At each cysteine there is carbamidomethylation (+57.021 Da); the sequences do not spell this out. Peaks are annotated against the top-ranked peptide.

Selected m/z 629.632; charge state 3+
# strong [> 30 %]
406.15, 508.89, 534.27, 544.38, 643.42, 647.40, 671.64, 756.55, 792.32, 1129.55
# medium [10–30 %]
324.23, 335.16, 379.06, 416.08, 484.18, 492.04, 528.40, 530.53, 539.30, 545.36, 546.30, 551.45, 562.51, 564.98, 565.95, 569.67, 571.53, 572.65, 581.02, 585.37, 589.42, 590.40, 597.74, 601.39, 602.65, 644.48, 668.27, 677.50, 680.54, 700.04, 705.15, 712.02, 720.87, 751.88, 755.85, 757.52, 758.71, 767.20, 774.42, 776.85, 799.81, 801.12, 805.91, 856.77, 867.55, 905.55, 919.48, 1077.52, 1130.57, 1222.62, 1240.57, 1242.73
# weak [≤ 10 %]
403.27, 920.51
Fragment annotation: 335.16: y2+ +CR; 406.15: y3+ +A; 534.27: y4+ +Q; 647.40: y5+ +I; 324.23: y5++; 867.55: y7+ +GY; 492.04: y8++ +D; 805.91: y14++; 792.32: b7+; 905.55: b8+ +L; 1077.52: b10+ +DG; 1240.57: b11+ +Y; 677.50: b12++ +I; 776.85: b14++ +QA; 539.30: b10++ or y9-H2O++
Candidate peptides:
1. EFPSM(+15.99)LALDGYIQACR (prob. 99%)
Elemental formula: C82H127N21O26S2
Share of listed intensity explained: 32%
Protein's organism: Mus musculus
Residues the ladder does not order: E1-F2, P3-A7, C15-R16

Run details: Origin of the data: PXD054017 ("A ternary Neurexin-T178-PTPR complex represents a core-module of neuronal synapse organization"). Species in the dataset: Mus musculus and Rattus norvegicus. Digestion was done with trypsin. Fragmentation = CID. The fragment scans are low resolution (about ±0.5 m/z).